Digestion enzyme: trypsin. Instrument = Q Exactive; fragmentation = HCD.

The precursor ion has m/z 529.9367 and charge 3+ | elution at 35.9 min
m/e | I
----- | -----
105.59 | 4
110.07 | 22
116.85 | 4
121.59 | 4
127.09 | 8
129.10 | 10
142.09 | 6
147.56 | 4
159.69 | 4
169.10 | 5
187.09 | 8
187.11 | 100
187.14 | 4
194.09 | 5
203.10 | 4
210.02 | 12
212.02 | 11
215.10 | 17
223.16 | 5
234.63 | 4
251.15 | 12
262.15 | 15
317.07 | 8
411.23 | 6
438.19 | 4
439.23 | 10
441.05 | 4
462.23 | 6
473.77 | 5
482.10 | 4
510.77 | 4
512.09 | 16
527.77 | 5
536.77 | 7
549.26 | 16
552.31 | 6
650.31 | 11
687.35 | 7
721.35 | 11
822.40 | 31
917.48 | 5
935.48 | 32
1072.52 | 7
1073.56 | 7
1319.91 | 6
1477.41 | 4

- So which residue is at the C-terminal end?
  Arginine (R)

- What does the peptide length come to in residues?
  15 residues.

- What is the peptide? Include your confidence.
  DVTTVHLTATSAESR
Confidence: 99%

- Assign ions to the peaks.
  {"imm(H)": 110.07, "a2": 187.11, "internal TT": 203.10, "b2": 215.10, "internal HL-CO": 223.16, "internal HL": 251.15, "y2": 262.15, "internal TTVH": 439.23, "y4": 462.23, "y10-H2O(2+)": 527.77, "y10(2+)": 536.77, "y5": 549.26, "y6": 650.31, "y13(2+)": 687.35, "y7": 721.35, "y8": 822.40, "y9-H2O": 917.48, "y9": 935.48}

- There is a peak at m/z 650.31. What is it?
  The annotation at m/z 650.31 is y6, which stands for the last 6 residues (TSAESR), charge 1+.

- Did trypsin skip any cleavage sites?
  Missed cleavages: none.